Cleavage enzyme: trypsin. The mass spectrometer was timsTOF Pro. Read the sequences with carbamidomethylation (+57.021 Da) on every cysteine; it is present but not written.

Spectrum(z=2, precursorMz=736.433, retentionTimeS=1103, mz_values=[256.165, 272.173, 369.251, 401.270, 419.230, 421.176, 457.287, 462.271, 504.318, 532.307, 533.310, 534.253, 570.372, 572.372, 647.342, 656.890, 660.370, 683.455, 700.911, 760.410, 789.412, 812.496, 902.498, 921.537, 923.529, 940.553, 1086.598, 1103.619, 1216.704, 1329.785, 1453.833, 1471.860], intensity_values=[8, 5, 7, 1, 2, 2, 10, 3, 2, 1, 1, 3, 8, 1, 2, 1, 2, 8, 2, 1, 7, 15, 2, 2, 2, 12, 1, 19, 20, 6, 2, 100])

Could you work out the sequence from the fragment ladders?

The precursor m/z of 736.433 at charge 2+ translates to a neutral mass of 1470.851 Da.

y series, C-terminal end first, starting from the mass of water plus a proton (19.018):
y2 272.173: +253.155 = a gap that fits P + R (order open)
y4 457.287: +185.114 = a gap that fits G + K (order open)
y5 570.372: +113.085 = L/I
y6 683.455: +113.083 = L/I
y7 812.496: +129.041 = E
y8 940.553: +128.057 = Q
y9 1103.619: +163.066 = Y
y10 1216.704: +113.085 = L/I
y11 1329.785: +113.081 = L/I
The whole peptide (MH+) lies 142.07 above the last y ion, matching perhaps A + A

b series, N-terminal end first, starting from the mass of a proton (1.007):
b? 256.165: +255.158 = a gap that fits R + V (order open)
b? 369.251: +113.086 = L/I
b? 532.307: +163.056 = Y
b? 660.370: +128.063 = Q
b? 789.412: +129.042 = E
b? 902.498: +113.086 = L/I

Result: <gap 142.07>LLYQELL<gap 185.114><gap 253.155>, incomplete where a mass is shown. I and L are not distinguished.

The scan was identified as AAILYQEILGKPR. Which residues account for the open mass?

142.07 = AA (calculated 142.074)
185.114 = GK (calculated 185.116)
253.155 = PR (calculated 253.154)
Whole peptide: calculated 1470.856 Da, measured 1470.851.

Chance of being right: 0.99
Peak identities:
256.165  b3
272.173  y2
369.251  b4
457.287  y4
462.271  y8-NH3++
504.318  a5
532.307  b5
534.253  internal LYQE
570.372  y5
656.890  y11-NH3++
660.370  b6
683.455  y6
700.911  y12++
789.412  b7
812.496  y7
902.498  b8
923.529  y8-NH3
940.553  y8
1086.598  y9-NH3
1103.619  y9
1216.704  y10
1329.785  y11
1471.860  precursor